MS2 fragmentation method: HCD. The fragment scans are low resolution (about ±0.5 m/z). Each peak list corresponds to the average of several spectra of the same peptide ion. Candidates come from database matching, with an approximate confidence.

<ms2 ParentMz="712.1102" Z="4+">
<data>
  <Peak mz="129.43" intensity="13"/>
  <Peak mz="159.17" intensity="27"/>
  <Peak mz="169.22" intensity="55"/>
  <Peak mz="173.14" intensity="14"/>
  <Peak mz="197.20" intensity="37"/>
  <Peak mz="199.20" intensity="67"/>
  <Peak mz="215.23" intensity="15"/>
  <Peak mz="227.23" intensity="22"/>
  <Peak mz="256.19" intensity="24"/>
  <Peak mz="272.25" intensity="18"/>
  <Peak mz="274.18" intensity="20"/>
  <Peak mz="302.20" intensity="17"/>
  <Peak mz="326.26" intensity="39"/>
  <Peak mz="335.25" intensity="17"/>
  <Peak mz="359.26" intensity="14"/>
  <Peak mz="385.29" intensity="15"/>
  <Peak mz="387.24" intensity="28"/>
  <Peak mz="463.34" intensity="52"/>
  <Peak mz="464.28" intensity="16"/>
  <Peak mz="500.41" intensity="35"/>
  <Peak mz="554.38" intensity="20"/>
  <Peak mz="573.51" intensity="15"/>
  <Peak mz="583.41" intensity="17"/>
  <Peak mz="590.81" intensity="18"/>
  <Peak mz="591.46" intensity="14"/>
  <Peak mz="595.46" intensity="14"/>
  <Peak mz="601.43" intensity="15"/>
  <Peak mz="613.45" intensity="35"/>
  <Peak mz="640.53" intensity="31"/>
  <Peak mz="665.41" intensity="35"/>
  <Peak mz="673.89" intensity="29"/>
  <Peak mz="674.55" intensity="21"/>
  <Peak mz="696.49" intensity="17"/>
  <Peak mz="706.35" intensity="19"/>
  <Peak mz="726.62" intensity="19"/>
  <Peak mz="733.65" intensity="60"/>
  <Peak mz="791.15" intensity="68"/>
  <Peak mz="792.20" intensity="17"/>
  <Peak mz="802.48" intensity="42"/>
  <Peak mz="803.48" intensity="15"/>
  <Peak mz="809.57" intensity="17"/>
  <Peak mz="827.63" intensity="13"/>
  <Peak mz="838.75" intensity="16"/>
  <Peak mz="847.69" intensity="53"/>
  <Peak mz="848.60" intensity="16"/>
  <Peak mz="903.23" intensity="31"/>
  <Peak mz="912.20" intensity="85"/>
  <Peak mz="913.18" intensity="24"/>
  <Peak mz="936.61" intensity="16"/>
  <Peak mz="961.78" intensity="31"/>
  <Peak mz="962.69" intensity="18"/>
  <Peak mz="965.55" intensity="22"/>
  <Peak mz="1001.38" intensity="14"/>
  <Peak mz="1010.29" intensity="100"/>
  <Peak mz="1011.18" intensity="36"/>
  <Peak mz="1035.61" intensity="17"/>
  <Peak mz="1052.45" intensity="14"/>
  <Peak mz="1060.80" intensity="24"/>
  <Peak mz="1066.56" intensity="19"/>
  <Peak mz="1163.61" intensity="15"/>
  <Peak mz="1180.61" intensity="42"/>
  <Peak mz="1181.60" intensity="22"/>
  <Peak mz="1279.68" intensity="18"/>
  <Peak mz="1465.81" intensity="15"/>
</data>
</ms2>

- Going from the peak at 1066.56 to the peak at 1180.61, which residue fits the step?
  That is a gap of 114.05, so it matches asparagine (N) (residue mass 114.04).

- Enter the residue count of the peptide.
  Peptide length = 24 residues.

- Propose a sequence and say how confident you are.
  LIDTGLLTPVEIDWVNTYHSDC(+57.02)RK
Confidence: confident

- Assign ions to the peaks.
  {"immonium W": 159.17, "a2": 199.20, "b2": 227.23, "y3": 463.34, "y3 isotope": 464.28, "b5": 500.41, "y9 2+": 590.81, "b6-H2O": 595.46, "b6": 613.45, "y10 2+": 640.53, "y5": 665.41, "y16 3+": 673.89, "b7": 726.62, "y11 2+": 733.65, "y12 2+": 791.15, "y6": 802.48, "y6 isotope": 803.48, "b8-H2O": 809.57, "b8": 827.63, "y13 2+": 847.69, "y14 2+": 912.20, "y15 2+": 961.78, "y7": 965.55, "y16 2+": 1010.29, "y17 2+": 1060.80, "y8": 1066.56, "y9-NH3": 1163.61, "y9": 1180.61, "y9 isotope": 1181.60, "y10": 1279.68, "y11": 1465.81}

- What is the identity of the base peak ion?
  Identity of m/z 1010.29: y16 2+ - the last 16 residues (PVEIDWVNTYHSDCRK), charge 2+.

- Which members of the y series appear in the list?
  y3, y5, y6, y7, y8, y9, y10, y11, y12, y13, y14, y15, y16 and y17.

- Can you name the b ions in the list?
  b2, b5, b6, b7 and b8.